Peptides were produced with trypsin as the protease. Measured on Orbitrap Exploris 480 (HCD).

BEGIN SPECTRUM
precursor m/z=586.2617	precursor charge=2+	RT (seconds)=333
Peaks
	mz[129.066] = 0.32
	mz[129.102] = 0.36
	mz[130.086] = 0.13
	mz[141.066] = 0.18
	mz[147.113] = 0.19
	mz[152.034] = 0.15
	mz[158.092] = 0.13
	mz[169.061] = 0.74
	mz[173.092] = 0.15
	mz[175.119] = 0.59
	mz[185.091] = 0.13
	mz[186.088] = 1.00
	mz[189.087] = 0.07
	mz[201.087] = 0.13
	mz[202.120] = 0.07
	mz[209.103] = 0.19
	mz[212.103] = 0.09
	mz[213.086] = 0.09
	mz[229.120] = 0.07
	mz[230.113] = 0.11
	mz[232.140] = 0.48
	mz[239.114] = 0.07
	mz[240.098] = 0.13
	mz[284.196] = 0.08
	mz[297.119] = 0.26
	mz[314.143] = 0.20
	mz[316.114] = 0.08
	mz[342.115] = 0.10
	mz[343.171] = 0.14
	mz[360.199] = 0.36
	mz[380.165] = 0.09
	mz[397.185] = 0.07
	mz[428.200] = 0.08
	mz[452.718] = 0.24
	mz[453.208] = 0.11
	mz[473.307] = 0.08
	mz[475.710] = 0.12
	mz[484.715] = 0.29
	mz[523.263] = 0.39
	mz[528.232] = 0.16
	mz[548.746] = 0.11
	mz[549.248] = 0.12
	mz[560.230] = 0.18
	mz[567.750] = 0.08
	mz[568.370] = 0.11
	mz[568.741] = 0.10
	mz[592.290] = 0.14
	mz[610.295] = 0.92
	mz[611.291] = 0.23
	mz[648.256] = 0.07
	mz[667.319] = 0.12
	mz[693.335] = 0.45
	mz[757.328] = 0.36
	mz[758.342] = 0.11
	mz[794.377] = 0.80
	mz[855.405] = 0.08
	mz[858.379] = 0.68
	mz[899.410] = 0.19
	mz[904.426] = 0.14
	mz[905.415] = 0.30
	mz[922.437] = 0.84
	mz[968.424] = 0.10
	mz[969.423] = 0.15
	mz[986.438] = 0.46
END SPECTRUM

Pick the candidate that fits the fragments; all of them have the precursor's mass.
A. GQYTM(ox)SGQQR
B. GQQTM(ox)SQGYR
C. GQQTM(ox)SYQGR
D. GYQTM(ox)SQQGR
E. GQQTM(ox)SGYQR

Candidate C.

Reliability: 99%
Peak assignments:
* 175.119 = y1
* 232.140 = y2
* 360.199 = y3
* 523.263 = y4
* 610.295 = y5
* 757.328 = y6
* 858.379 = y7
* 986.438 = y8
* 186.088 = b2
* 314.143 = b3
* 343.171 = y3-NH3
* 592.290 = y5-H2O
* 693.335 = y6-CH4SO
* 794.377 = y7-CH4SO
* 922.437 = y8-CH4SO
* 968.424 = y8-H2O
* 484.715 = y8-H2O(2+)
* 548.746 = y9-H2O(2+)
* 169.061 = b2-NH3
* 297.119 = b3-NH3
* 397.185 = b4-H2O
* 158.092 = a2
* 202.120 = internal QT-CO
* 212.103 = internal QT-H2O
* 230.113 = internal QT
* 549.248 = y9-H2O(2+) M+1